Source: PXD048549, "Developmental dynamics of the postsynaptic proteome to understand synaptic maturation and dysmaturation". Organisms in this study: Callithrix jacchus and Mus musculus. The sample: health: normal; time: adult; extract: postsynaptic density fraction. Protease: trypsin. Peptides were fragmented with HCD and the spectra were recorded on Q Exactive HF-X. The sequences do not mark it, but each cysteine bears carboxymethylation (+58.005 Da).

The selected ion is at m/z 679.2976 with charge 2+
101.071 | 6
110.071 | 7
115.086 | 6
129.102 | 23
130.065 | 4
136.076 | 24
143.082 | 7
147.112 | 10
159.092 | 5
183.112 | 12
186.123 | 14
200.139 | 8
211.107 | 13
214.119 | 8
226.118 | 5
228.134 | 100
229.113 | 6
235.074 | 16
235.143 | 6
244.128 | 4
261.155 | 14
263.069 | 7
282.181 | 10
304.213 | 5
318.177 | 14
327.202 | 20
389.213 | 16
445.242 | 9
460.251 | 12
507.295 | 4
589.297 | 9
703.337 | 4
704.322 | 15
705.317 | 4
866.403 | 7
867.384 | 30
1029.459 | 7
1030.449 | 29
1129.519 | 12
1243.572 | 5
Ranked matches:
  TCNTMNQFVNK (probable)
Modified residues: only the fixed ones
Mass error: +0.3 ppm
Backbone bonds with an ion: 5 of 10
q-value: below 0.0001
Measured neutral mass: 1356.581 Da
Fragment assignments: 129.102 y1-18; 235.074 a2; 318.177 y5^2+; 261.155 y2; 147.112 y1; 263.069 b2; 101.071 imm(Q); 507.295 y4; 244.128 y2-17